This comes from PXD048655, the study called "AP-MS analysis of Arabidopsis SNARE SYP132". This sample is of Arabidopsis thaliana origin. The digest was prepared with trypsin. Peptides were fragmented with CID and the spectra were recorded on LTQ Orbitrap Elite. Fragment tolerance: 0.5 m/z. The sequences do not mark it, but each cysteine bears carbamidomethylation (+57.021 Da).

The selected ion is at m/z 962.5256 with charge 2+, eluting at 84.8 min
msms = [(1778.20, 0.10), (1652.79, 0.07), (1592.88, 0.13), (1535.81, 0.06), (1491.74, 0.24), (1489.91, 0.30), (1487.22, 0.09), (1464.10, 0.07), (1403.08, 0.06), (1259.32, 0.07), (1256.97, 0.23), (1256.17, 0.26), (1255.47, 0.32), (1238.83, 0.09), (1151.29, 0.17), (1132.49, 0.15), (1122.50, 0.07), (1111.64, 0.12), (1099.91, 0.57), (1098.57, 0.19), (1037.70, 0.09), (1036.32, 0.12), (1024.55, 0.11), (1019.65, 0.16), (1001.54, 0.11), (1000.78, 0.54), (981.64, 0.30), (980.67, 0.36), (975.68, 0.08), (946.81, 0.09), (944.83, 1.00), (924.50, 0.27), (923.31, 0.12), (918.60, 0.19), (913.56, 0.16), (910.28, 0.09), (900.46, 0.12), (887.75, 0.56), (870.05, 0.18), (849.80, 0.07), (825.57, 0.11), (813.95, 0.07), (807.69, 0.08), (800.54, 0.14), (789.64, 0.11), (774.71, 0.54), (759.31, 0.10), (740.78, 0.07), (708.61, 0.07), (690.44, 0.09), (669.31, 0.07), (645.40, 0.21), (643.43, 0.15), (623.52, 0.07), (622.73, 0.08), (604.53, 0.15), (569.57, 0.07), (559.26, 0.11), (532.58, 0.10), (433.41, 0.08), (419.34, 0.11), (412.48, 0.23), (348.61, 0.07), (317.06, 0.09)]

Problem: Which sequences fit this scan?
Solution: GDVYSFGVVLLELVTGQK, 0.99

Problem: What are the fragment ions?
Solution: 433.41 y4, 532.58 y5, 645.40 y6, 669.31 b6, 708.61 b7-H2O, 774.71 y7, 807.69 b8-H2O, 825.57 b8, 887.75 y8, 924.50 b9, 1000.78 y9, 1019.65 b10-H2O, 1037.70 b10, 1099.91 y10, 1238.83 y12-NH3, 1403.08 y13, 1464.10 a14, 1489.91 y14, 1491.74 b14, 1592.88 b15, 1652.79 y15, 1778.20 b17

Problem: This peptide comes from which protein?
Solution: Probably inactive leucine-rich repeat receptor-like protein kinase At5g48380 (At5g48380, Q9ASS4), residues 489 to 506 (other genes whose proteins hold it: 3).

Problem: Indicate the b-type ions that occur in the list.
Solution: b6, b8, b9, b10, b14, b15 and b17.

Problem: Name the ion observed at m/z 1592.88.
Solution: What appears at m/z 1592.88 is b15, namely the first 15 residues (GDVYSFGVVLLELVT), charge 1+.

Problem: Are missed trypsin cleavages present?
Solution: No missed sites.